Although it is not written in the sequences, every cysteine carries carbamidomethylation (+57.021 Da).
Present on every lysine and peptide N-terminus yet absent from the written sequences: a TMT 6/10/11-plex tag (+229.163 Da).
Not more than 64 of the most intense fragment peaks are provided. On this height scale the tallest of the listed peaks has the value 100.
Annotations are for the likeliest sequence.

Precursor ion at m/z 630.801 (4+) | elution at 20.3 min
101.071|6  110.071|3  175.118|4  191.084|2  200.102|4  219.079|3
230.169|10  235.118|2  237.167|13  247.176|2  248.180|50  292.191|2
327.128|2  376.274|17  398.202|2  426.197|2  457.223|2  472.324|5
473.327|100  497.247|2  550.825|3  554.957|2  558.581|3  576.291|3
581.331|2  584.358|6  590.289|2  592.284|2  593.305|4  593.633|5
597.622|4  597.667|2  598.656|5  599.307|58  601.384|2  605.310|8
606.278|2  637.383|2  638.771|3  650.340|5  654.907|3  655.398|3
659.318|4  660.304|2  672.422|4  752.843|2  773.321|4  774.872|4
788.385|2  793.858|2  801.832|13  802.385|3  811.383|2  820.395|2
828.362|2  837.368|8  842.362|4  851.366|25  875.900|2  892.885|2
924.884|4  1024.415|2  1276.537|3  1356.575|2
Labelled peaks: y(1) 376.274, y(2) 473.327, y(2)^2+ 237.167, y(3) 601.384, y(4) 672.422, b(10) 1276.537, b(10)^2+ 638.771, b(13)^2+ 773.321, b(14)^2+ 801.832, b(15)^2+ 851.366, b(16)^2+ 924.884, y(3)-NH3 584.358, y(4)-NH3 655.398, b(5)-H3PO4 659.318, b(14)-H3PO4^2+ 752.843, b(15)-H3PO4^2+ 802.385, b(15)-H2O^2+ 842.362, b(16)-H3PO4^2+ 875.900, int. M[Oxidation]A-CO 191.084, int. AQ 200.102, int. M[Oxidation]A 219.079, int. PH 235.118, int. PGN[Deamidated]G 327.128, int. PGN[Deamidated]GV 426.197, imm(Q) 101.071, imm(H) 110.071, intact tag 230.169
Ranked matches:
- DGTSS[Phospho]PTSPHPGN[Deamidated]GVM[Oxidation]AQPK	fairly confident, 90%
Modified residues: phosphorylation on S5, deamidation on N13 and oxidation on M16; Protein's organism: Danio rerio; Observed mass: 2519.175 Da

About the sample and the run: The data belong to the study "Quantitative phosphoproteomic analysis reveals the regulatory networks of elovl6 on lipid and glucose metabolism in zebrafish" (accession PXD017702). Sampled organism(s): Danio rerio. Sample details: material: liver; extract: IMAC phosphopeptide enrichment; tmt mix: wild type and elovl6 knockout livers. enzyme=trypsin. Instrument: Q Exactive Plus (fragmentation by HCD).